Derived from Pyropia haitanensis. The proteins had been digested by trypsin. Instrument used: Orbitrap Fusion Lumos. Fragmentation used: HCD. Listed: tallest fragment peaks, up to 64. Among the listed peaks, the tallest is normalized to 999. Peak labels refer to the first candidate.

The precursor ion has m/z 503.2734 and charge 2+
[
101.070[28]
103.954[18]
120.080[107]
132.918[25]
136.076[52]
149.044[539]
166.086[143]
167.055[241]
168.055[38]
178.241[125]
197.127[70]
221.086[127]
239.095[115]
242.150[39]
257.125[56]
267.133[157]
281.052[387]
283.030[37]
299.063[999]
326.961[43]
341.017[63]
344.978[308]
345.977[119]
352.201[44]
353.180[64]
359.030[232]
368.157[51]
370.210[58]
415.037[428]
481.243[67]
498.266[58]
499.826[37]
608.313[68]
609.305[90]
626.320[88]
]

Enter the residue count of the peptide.
The peptide has 8 residues.

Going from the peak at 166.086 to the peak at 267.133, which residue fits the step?
Peak-to-peak difference 101.047; matches threonine (T), residue mass 101.048.

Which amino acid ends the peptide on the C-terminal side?
The residue is phenylalanine (F).

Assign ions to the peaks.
[(101.070, "a1"), (120.080, "Imm-F"), (166.086, "y1"), (242.150, "b2"), (267.133, "y2"), (352.201, "b3-H2O"), (353.180, "b3-NH3"), (370.210, "b3"), (481.243, "b4-NH3"), (498.266, "b4"), (608.313, "b5-H2O"), (609.305, "b5-NH3"), (626.320, "b5")]

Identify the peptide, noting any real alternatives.
QIQQQITF (confident, 99%)